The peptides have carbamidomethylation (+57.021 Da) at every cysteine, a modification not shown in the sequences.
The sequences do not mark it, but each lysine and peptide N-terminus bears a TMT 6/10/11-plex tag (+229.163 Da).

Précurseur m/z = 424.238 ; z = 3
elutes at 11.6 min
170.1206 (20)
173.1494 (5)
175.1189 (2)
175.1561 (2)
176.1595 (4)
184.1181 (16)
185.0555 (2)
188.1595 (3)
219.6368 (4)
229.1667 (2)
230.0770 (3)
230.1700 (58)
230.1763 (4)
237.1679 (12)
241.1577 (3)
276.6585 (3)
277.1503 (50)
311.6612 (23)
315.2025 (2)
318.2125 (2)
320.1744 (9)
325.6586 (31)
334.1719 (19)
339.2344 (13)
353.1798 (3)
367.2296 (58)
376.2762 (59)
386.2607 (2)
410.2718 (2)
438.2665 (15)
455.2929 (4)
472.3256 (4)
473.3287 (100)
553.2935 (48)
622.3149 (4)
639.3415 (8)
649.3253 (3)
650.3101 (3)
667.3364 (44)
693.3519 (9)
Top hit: HADNMPK [99%]
Modifications: only the fixed ones
Chemical formula: C49[13C]8H93N13[15N]2O15S
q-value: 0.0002
Protein: Nck-associated protein 1 (Nckap1, P55161)
Precursor neutral mass: 1269.692 Da
Order not shown by the fragments: none
Assignments: [(473.3287, "y2"), (376.2762, "y1"), (230.1700, "tag ion"), (367.2296, "b1"), (277.1503, "b3(2+)"), (553.2935, "b3"), (667.3364, "b4"), (325.6586, "b4-17(2+)"), (334.1719, "b4(2+)"), (184.1181, "b1(2+)"), (438.2665, "b2"), (339.2344, "a1"), (237.1679, "y2(2+)"), (639.3415, "a4"), (219.6368, "b2(2+)"), (650.3101, "b4-17"), (230.0770, "int. DN"), (649.3253, "b4-18"), (410.2718, "a2")]

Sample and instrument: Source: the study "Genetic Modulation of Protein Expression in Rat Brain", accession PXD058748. Organism of origin: Rattus norvegicus. Conditions of this sample: material: whole brain. The protease used was trypsin. Acquisition: HCD on Orbitrap Fusion.